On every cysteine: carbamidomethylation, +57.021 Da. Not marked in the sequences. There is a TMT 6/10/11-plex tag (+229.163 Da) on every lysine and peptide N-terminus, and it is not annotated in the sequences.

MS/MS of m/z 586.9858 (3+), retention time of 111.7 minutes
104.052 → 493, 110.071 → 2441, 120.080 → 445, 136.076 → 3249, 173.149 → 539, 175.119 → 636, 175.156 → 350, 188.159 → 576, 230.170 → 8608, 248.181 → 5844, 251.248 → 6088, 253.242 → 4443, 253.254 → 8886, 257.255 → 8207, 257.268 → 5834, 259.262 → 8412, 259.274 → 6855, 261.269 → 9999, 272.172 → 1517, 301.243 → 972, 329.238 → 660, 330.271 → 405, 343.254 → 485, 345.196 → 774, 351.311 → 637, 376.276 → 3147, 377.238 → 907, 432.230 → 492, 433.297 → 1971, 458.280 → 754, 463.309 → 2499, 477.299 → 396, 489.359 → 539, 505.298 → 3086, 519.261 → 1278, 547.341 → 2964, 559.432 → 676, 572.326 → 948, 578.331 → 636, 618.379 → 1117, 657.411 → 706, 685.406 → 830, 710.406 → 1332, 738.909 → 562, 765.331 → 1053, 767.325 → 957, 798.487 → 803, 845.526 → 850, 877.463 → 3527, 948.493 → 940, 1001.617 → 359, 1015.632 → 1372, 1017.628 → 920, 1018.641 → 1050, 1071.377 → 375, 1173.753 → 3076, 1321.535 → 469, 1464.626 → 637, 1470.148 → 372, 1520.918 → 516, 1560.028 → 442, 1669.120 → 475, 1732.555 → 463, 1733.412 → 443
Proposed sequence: FQLSGDATYNGK, 99%
Modifications: only the fixed ones; Precursor error: +0.1 ppm; Neutral mass: 1757.936 Da
Marked peaks: 120.08 -> imm(F), 136.08 -> imm(Y), 230.17 -> tag ion, 376.28 -> y1, 377.24 -> b1, 433.30 -> y2, 477.30 -> a2, 505.30 -> b2, 519.26 -> y8-NH3^2, 547.34 -> y3, 618.38 -> b3, 710.41 -> y4, 877.46 -> b6, 948.49 -> b7

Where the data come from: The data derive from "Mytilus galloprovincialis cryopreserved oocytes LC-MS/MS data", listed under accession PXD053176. Sampled organism(s): Mytilus galloprovincialis. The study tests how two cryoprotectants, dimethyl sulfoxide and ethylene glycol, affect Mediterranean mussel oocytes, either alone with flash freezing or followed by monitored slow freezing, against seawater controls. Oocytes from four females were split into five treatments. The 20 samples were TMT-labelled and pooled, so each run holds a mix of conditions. Experimental condition: material: oocytes; multiplexed conditions: seawater control, DMSO 1.5 M, ethylene glycol 1.5 M, each cryoprotectant with flash freezing or monitored slow freezing; fraction: 6. The peptides come from proteins digested with trypsin. Instrument | LTQ Orbitrap Elite.